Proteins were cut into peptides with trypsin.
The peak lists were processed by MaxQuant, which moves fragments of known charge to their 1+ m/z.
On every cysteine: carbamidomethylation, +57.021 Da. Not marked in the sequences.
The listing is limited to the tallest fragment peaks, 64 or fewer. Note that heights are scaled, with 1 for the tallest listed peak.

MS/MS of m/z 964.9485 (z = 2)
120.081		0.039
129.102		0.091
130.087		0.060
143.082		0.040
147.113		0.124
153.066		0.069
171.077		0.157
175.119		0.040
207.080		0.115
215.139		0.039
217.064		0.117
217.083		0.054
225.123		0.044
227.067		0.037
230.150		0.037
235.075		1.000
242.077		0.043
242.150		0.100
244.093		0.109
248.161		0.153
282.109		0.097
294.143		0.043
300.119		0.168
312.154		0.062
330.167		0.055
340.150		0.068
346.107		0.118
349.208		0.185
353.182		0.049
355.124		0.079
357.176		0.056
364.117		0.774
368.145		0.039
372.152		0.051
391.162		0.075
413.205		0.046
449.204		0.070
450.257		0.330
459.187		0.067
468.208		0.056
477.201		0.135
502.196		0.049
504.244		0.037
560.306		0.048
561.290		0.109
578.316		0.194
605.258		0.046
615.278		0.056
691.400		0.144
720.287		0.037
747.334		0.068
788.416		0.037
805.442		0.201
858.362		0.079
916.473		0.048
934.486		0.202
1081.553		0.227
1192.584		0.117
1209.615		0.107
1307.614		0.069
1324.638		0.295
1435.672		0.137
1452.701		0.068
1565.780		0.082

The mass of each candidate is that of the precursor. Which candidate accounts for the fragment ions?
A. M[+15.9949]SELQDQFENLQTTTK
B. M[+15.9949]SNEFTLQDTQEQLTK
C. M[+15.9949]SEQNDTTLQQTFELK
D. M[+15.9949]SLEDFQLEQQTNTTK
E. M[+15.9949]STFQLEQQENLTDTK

The answer is A. In terms of matched b and y ions, the counts are 18 for A, 3 for B, 4 for C, 6 for D and 3 for E.

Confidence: almost certain
Peak assignments:
| m/z | ion |
|---|---|
| 120.081 | imm F |
| 129.102 | y1-H2O |
| 130.087 | y1-NH3 |
| 147.113 | y1 |
| 171.077 | b2-CH4SO |
| 207.080 | a2 |
| 217.064 | b2-H2O |
| 217.083 | internal-SE |
| 230.150 | y2-H2O |
| 235.075 | b2 |
| 242.150 | internal-LQ |
| 244.093 | internal-QD |
| 248.161 | y2 |
| 300.119 | b3-CH4SO |
| 312.154 | internal-SEL-H2O |
| 330.167 | internal-SEL |
| 346.107 | b3-H2O |
| 349.208 | y3 |
| 357.176 | internal-LQD |
| 364.117 | b3 |
| 372.152 | internal-QDQ |
| 391.162 | internal-DQF |
| 413.205 | b4-CH4SO |
| 449.204 | a4 |
| 450.257 | y4 |
| 459.187 | b4-H2O |
| 477.201 | b4 |
| 504.244 | internal-FENL |
| 560.306 | y5-H2O |
| 561.290 | y5-NH3 |
| 578.316 | y5 |
| 605.258 | b5 |
| 691.400 | y6 |
| 720.287 | b6 |
| 788.416 | y7-NH3 |
| 805.442 | y7 |
| 916.473 | y8-H2O |
| 934.486 | y8 |
| 1081.553 | y9 |
| 1192.584 | y10-NH3 |
| 1209.615 | y10 |
| 1307.614 | y11-NH3 |
| 1324.638 | y11 |
| 1435.672 | y12-NH3 |
| 1452.701 | y12 |
| 1565.780 | y13 |